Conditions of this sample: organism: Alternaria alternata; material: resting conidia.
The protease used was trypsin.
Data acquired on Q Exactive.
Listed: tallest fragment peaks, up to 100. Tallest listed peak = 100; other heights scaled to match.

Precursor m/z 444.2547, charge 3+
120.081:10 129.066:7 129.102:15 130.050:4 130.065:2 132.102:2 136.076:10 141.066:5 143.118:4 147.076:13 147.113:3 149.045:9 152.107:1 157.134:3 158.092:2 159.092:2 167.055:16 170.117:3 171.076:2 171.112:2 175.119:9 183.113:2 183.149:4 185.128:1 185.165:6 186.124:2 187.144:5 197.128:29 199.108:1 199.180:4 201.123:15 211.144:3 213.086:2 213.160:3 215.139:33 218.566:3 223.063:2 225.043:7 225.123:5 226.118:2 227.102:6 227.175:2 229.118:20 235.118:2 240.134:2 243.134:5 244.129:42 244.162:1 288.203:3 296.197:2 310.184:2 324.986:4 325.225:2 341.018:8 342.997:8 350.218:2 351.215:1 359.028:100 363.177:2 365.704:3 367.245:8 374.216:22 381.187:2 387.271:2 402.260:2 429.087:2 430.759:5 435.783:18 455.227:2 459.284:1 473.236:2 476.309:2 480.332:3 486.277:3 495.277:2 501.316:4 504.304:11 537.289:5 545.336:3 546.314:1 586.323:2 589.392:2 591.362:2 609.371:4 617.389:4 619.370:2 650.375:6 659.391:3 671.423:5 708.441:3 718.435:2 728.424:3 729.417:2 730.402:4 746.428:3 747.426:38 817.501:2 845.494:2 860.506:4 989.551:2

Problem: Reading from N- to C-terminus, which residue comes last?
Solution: Glutamine (Q)

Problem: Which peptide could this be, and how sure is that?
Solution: ELVELPLRHPQ (0.99)

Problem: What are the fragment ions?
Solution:
| m/z | ion |
|---|---|
| 129.066 | y1-H2O |
| 130.050 | y1-NH3 |
| 147.076 | y1 |
| 215.139 | a2 |
| 225.123 | b2-H2O |
| 226.118 | y2-H2O |
| 227.102 | y2-NH3 |
| 243.134 | b2 |
| 244.129 | y2 |
| 363.177 | y3-H2O |
| 365.704 | y6-NH3++ |
| 367.245 | internal-PLR |
| 374.216 | y6++ |
| 381.187 | y3 |
| 430.759 | y7++ |
| 480.332 | internal-LPLR |
| 486.277 | y8-H2O++ |
| 495.277 | y8++ |
| 504.304 | internal-PLRH |
| 537.289 | y4 |
| 650.375 | y5 |
| 730.402 | y6-NH3 |
| 747.426 | y6 |
| 860.506 | y7 |
| 989.551 | y8 |

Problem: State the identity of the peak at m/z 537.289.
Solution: At m/z 537.289 the ion is y4, which denotes the last 4 residues (RHPQ), charge 1+.

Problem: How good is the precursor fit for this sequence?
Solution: Calculated m/z 444.2541 implies an error of +1.3 ppm.

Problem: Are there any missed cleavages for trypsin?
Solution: Missed after R8; count 1.